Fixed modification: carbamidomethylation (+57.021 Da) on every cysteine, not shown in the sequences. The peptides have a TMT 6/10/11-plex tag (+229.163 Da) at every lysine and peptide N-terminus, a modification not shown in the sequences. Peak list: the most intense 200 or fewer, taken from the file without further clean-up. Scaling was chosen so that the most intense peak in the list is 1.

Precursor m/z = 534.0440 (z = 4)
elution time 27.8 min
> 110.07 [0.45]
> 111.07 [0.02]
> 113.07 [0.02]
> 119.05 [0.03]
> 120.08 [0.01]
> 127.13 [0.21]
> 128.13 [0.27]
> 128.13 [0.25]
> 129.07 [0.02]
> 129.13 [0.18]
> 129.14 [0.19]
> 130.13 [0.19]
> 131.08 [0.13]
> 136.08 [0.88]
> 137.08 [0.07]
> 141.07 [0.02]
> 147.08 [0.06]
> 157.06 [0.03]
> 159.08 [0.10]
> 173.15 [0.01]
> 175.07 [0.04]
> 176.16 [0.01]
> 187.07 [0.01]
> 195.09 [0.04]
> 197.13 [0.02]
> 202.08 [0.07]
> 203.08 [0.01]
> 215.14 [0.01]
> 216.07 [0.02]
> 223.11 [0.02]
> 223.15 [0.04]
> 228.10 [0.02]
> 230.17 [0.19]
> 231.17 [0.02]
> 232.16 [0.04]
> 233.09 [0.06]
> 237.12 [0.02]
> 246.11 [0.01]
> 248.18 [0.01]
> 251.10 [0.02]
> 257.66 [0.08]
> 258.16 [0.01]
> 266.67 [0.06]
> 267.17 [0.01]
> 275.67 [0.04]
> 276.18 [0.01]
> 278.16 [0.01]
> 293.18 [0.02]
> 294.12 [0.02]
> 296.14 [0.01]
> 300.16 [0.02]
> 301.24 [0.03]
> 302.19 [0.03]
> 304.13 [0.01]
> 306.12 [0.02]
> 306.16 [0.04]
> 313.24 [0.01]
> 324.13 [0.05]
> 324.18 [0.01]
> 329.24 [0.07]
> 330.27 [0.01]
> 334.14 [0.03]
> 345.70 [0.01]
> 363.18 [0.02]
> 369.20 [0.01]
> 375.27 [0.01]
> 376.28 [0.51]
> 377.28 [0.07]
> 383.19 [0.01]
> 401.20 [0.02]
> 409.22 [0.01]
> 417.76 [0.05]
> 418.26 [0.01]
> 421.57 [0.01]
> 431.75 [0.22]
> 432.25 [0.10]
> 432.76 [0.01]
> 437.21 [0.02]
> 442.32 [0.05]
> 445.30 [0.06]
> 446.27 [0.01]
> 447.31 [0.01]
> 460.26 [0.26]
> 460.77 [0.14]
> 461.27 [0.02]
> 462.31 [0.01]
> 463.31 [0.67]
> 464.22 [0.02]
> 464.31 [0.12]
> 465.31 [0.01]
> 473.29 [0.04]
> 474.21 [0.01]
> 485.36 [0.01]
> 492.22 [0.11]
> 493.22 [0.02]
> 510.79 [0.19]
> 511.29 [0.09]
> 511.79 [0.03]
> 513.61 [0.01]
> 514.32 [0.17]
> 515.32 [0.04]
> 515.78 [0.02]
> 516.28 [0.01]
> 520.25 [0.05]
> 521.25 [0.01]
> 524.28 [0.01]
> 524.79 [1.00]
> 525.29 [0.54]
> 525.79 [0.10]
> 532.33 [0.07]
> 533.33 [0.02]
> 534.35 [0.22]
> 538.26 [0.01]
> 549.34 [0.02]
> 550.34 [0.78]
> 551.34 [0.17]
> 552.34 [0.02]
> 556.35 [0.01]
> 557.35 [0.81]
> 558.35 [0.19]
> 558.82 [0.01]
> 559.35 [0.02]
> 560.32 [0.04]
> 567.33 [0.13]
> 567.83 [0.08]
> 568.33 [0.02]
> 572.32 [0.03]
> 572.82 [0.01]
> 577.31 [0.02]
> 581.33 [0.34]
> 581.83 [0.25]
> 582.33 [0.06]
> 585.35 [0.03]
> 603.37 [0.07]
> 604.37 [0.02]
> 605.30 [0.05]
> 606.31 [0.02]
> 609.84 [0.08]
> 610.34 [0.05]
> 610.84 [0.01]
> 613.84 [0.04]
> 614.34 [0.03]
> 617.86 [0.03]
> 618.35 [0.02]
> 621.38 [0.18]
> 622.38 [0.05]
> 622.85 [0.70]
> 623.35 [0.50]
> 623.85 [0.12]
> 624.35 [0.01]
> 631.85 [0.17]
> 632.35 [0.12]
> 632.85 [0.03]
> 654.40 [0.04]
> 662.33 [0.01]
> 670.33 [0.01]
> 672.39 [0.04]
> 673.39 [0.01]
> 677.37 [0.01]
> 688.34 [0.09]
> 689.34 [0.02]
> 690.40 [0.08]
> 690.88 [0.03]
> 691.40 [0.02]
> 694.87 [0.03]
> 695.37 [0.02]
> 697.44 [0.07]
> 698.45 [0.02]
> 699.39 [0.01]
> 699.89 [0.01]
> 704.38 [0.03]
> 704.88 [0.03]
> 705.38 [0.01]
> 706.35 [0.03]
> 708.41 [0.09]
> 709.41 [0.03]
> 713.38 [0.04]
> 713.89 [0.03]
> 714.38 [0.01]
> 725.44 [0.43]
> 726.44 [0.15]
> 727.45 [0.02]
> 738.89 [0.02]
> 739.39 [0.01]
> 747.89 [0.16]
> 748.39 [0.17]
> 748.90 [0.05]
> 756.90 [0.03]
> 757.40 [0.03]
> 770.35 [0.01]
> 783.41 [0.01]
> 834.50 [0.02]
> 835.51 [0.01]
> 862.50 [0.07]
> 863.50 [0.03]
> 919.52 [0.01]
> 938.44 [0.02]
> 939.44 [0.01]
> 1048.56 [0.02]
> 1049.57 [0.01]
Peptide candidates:
  VIDPAHGEITYSASSK | 99%
Modifications: only the fixed ones
Chemical formula: C89[13C]8H155N21[15N]2O30
Calculated mass: 2132.1519 Da
Mass error: -2.4 ppm
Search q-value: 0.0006
Precursor neutral mass: 2132.147 Da
Order not shown by the fragments: none
Ions assigned:
110.07,Imm-H
111.07,Imm-H 13C
127.13,reporter ion
128.13,reporter ion
128.13,reporter ion
129.13,reporter ion
129.14,reporter ion
130.13,reporter ion
131.08,int SA-CO
136.08,Imm-Y
137.08,Imm-Y 13C
141.07,int SA-H2O
147.08,int SS-CO
157.06,int SS-H2O
159.08,int SA
175.07,int SS
187.07,int GE
195.09,int HG
197.13,int IT-H2O
215.14,int IT
223.11,int YS-CO
223.15,y2-H2O++
228.10,int SAS-H2O
230.17,whole tag
231.17,whole tag 13C
232.16,y2++
233.09,int YS-H2O
246.11,int SAS
251.10,int YS
266.67,y3-H2O++
267.17,y3-H2O++ 13C
275.67,y3++
276.18,y3++ 13C
300.16,int GEI
301.24,a1
302.19,y4-H2O++
306.12,int HGE-H2O
306.16,int PAH
324.13,int HGE
329.24,b1
345.70,y5-H2O++
363.18,int PAHG
376.28,y1
377.28,y1 13C
401.20,int GEIT
431.75,b6++
432.25,b6++ 13C
432.76,b6++ 13C2
437.21,int HGEI
442.32,b2
445.30,y2-H2O
460.26,b7++
460.77,b7++ 13C
461.27,b7++ 13C2
463.31,y2
464.31,y2 13C
465.31,y2 13C2
492.22,int PAHGE
493.22,int PAHGE 13C
515.78,b8-H2O++
516.28,b8-H2O++ 13C
524.79,b8++
525.29,b8++ 13C
525.79,b8++ 13C2
532.33,y3-H2O
533.33,y3-H2O 13C
550.34,y3
551.34,y3 13C
552.34,y3 13C2
557.35,b3
558.35,b3 13C
559.35,b3 13C2
572.32,b9-H2O++
572.82,b9-H2O++ 13C
581.33,b9++
581.83,b9++ 13C
582.33,b9++ 13C2
603.37,y4-H2O
604.37,y4-H2O 13C
605.30,int PAHGEI
606.31,int PAHGEI 13C
621.38,y4
622.38,y4 13C
622.85,b10-H2O++
623.35,b10-H2O++ 13C
623.85,b10-H2O++ 13C2
624.35,b10-H2O++ 13C3
631.85,b10++
632.35,b10++ 13C
632.85,b10++ 13C2
654.40,b4
690.40,y5-H2O
691.40,y5-H2O 13C
697.44,a5
698.45,a5 13C
704.38,b11-H2O++
704.88,b11-H2O++ 13C
705.38,b11-H2O++ 13C2
708.41,y5
709.41,y5 13C
713.38,b11++
713.89,b11++ 13C
714.38,b11++ 13C2
725.44,b5
726.44,b5 13C
727.45,b5 13C2
747.89,b12-H2O++
748.39,b12-H2O++ 13C
748.90,b12-H2O++ 13C2
756.90,b12++
757.40,b12++ 13C
783.41,b13-H2O++
834.50,a6
862.50,b6
863.50,b6 13C
919.52,b7
1048.56,b8
1049.57,b8 13C

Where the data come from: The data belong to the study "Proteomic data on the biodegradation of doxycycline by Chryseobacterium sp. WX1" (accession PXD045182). The specimen is from Chryseobacterium sp. P567. Digestion of the proteins employed trypsin. Acquisition: HCD on Orbitrap Exploris 480.